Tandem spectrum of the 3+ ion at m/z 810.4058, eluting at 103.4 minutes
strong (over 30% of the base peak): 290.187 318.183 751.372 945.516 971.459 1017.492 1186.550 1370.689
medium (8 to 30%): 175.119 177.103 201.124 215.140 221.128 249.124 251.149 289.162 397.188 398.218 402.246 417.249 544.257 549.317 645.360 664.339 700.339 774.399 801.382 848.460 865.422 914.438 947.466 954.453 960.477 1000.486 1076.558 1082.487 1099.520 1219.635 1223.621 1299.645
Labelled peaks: y1 +R (175.119); y2 +N (289.162); y3 +I (402.246); y4 +F (549.317); y5 +D (664.339); y6 +S (751.372); y7 +Y (914.438); y8 +G (971.459); y9 +Q (1099.520); y10 +S (1186.550); y11 +L (1299.645); b2 +(cam)-FL (318.183); b3 +V (417.249); b5 +LD (645.360); b6 +E (774.399); b8 +AD (960.477); b9 +G (1017.492); y9-NH3 (1082.487); a1 (177.103); a2 (290.187); LS internal (201.124)
Top hit: (cam)-FLVLDEADGLLSQGYSDFINR
Match probability: 0.70

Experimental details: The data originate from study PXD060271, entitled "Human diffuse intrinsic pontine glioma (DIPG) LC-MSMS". Taxon: Homo sapiens. Sample conditions: material: cells; extract: anti-Flag immunoprecipitation. Proteins were subjected to digestion with trypsin. Run on Q Exactive HF, fragmented with HCD.